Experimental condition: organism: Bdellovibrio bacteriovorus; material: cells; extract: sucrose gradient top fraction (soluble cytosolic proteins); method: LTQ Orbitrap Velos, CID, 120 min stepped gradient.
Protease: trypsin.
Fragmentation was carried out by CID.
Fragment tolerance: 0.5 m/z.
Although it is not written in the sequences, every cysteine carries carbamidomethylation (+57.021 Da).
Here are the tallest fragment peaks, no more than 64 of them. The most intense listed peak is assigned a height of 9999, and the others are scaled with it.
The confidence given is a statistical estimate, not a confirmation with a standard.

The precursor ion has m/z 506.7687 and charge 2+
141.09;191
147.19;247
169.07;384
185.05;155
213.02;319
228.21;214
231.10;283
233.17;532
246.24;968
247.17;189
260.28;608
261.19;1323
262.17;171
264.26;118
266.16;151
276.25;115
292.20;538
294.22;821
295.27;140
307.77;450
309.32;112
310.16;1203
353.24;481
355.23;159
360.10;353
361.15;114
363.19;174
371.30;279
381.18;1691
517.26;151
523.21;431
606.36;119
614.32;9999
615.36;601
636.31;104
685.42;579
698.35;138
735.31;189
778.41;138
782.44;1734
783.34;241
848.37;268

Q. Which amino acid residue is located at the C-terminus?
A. Lysine, symbol K.

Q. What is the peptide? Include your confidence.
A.
1. ETPAPQEIK 99%

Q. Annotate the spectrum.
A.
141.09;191 unassigned
147.19;247 y1
169.07;384 unassigned
185.05;155 unassigned
213.02;319 b2-H2O
228.21;214 unassigned
231.10;283 b2
233.17;532 unassigned
246.24;968 unassigned
247.17;189 unassigned
260.28;608 y2
261.19;1323 unassigned
262.17;171 unassigned
264.26;118 unassigned
266.16;151 unassigned
276.25;115 unassigned
292.20;538 unassigned
294.22;821 unassigned
295.27;140 unassigned
307.77;450 y5(2+)
309.32;112 unassigned
310.16;1203 b3-H2O
353.24;481 unassigned
355.23;159 unassigned
360.10;353 unassigned
361.15;114 unassigned
363.19;174 unassigned
371.30;279 unassigned
381.18;1691 b4-H2O
517.26;151 unassigned
523.21;431 unassigned
606.36;119 unassigned
614.32;9999 y5
615.36;601 y5 isotope
636.31;104 unassigned
685.42;579 y6
698.35;138 unassigned
735.31;189 unassigned
778.41;138 unassigned
782.44;1734 y7
783.34;241 y7 isotope
848.37;268 b8-H2O

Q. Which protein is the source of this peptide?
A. Probable chemoreceptor glutamine deamidase CheD (cheB, Q6MQ99, Bdellovibrio bacteriovorus), residues 307 to 315.